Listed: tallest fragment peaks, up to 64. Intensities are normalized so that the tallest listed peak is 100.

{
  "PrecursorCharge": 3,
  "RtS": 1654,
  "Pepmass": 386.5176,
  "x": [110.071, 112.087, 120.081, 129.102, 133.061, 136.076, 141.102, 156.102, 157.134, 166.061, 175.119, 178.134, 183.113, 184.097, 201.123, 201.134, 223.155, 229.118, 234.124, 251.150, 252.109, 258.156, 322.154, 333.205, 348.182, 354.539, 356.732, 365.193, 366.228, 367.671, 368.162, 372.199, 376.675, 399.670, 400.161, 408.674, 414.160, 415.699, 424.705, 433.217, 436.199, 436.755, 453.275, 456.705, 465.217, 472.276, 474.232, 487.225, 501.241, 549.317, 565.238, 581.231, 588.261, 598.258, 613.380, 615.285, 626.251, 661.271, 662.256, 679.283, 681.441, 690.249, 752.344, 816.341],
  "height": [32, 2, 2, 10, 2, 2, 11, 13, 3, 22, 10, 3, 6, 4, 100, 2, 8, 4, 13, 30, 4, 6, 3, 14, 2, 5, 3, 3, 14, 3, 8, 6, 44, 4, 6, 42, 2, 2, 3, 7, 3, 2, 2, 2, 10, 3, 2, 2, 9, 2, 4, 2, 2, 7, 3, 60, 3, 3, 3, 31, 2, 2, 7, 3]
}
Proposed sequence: DIIHNENM(ox)R (0.99)
Calculated monoisotopic mass: 1156.5295 Da | Error: +1.3 ppm | Backbone bonds with an ion: 7 of 8 | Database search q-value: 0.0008 | Species: Homo sapiens | Measured neutral mass: 1156.531 Da | Order not fixed by the main ion series: D1-I2
Interpreted peaks:
imm. H 110.071
imm. R-NH3 112.087
y1 175.119
a2 201.123
internal IH-CO 223.155
b2 229.118
internal IH 251.150
internal HN 252.109
y2-CH4SO 258.156
y2 322.154
internal IHN 365.193
y3-CH4SO 372.199
y6-CH4SO(2+) 376.675
y6-H2O(2+) 399.670
y6-NH3(2+) 400.161
y6(2+) 408.674
y7-CH4SO(2+) 433.217
y3 436.199
y7-NH3(2+) 456.705
y7(2+) 465.217
y4-CH4SO 501.241
y4 565.238
y5-CH4SO 615.285
y5-H2O 661.271
y5-NH3 662.256
y5 679.283
y6-CH4SO 752.344
y6 816.341

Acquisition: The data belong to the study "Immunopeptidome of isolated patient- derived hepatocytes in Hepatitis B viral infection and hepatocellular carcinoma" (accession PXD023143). The specimen is from Homo sapiens. The sample: extract: HLA-I bound peptides (immunoprecipitation). No enzymatic digestion preceded the measurement of these peptides. For these measurements the instrument was Orbitrap Fusion Lumos and fragmentation was done by HCD.